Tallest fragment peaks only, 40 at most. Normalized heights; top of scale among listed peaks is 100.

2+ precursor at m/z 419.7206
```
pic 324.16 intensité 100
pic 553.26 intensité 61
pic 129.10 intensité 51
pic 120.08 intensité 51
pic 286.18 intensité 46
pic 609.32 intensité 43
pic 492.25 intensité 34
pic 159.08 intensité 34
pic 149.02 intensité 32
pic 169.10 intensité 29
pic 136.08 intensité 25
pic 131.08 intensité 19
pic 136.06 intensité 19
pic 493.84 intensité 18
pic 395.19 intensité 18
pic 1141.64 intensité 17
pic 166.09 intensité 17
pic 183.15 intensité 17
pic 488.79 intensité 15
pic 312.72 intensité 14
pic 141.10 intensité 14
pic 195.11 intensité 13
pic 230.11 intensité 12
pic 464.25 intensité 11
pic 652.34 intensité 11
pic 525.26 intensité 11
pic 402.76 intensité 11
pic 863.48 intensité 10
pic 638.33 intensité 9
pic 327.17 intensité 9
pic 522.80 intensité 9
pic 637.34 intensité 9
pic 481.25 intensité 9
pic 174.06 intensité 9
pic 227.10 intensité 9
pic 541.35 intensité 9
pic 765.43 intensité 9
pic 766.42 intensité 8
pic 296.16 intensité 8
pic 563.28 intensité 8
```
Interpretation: SAAPPEPAV, strong
Molecular formula: C37H59N9O13 | Monoisotopic mass: 837.4232 Da | Precursor error: +4.1 ppm | Protein match: Zinc finger protein 296 (ZNF296, Q8WUU4) | Residues: 300-308 | Neutral mass: 837.427 Da
Peak identities:
- 131.08: a_2
- 159.08: b_2
- 230.11: b_3
- 286.18: y_3
- 324.16: int. PPE
- 327.17: b_4
- 395.19: int. APPE
- 492.25: int. PPEPA
- 553.26: b_6
- 609.32: y_6

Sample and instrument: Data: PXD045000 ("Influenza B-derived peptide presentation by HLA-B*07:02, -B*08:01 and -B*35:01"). Source species: Homo sapiens. Recorded for this sample: strain: C1R.B*35:01; material: B-lymphoblastoid cells; genotype: transfected with HLA-B*35:01; treatment: uninfected; extract: HLA class I peptides immunopurified with W6/32 antibody; fraction: pool 8. The peptides were measured without protease digestion. Spectra were acquired on Q Exactive.